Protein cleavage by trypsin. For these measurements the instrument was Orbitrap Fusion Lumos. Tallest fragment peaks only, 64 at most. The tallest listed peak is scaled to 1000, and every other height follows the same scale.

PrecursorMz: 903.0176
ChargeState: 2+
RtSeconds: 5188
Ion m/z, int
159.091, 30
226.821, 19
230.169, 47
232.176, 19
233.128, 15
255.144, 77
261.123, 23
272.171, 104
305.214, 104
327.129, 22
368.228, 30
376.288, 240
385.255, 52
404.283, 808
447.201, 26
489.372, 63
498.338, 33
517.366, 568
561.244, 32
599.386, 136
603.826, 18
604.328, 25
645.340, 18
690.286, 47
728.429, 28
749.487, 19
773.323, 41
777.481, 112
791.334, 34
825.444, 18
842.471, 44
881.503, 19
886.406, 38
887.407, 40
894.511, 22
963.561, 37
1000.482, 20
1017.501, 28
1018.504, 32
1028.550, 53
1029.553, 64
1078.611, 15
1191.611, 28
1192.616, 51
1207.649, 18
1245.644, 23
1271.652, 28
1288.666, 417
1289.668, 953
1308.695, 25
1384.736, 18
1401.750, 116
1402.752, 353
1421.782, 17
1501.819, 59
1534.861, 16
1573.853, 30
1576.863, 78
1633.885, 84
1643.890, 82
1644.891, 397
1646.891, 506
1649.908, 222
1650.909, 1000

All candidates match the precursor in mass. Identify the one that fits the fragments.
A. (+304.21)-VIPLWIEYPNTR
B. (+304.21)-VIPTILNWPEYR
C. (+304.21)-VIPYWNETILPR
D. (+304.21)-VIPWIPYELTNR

C
The b and y ions that match come to 5 for A, 5 for B, 14 for C and 5 for D.

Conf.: near certain
Peak labels:
mz,ion
159.091,imm W
233.128,internal PY-CO
255.144,y2-NH3
261.123,internal PY
272.171,y2
305.214,intact tag
368.228,y3-NH3
376.288,a1
385.255,y3
404.283,b1
447.201,internal PYW
489.372,a2
498.338,y4
517.366,b2
561.244,internal PYWN
599.386,y5
690.286,internal PYWNE
728.429,y6
749.487,a4
777.481,b4
791.334,internal PYWNET
825.444,y7-NH3
842.471,y7
963.561,b5
1028.550,y8
1029.553,y8 iso1
1191.611,y9
1288.666,y10
1401.750,y11